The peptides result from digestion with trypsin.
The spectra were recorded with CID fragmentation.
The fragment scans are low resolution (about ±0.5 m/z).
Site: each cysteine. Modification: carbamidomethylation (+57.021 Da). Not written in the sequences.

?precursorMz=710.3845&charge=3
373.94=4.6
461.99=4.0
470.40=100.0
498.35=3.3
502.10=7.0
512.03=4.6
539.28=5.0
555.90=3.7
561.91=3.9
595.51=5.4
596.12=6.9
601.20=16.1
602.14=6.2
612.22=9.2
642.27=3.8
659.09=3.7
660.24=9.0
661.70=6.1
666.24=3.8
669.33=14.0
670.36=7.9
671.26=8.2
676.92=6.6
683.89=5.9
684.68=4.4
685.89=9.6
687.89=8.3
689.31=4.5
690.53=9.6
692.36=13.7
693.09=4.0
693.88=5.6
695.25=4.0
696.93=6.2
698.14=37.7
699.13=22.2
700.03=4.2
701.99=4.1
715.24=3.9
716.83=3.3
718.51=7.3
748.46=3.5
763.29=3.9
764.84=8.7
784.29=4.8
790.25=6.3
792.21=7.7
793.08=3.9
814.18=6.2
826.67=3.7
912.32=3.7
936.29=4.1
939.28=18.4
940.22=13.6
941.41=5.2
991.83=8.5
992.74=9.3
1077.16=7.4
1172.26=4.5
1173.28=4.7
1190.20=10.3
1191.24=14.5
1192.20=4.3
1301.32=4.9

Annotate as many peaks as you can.
373.94 = y(3), 502.10 = y(4), 601.20 = y(5), 939.28 = y(8), 470.40 = y(8)++, 612.22 = y(11)++, 669.33 = y(12)++, 784.29 = y(14)++, 912.32 = y(17)++, 561.91 = b(6), 693.09 = b(7), 792.21 = b(8), 1077.16 = b(11), 1190.20 = b(12), 764.84 = b(15)++, 814.18 = b(16)++, 991.83 = b(19)++, 660.24 = y(12)-H2O++, 602.14 = y(5) M+1, 793.08 = b(8) M+1, 940.22 = y(8) M+1

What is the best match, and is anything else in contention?
GTFGAQMVDLGLPQIVQNLK
Probability: 99%

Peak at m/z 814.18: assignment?
m/z 814.18: b(16)++, the first 16 residues (GTFGAQMVDLGLPQIV), charge 2+.

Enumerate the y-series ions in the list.
y3, y4, y5, y8, y11, y12, y14 and y17.

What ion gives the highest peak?
The ion y(8)++ accounts for m/z 470.40: the last 8 residues (PQIVQNLK), charge 2+.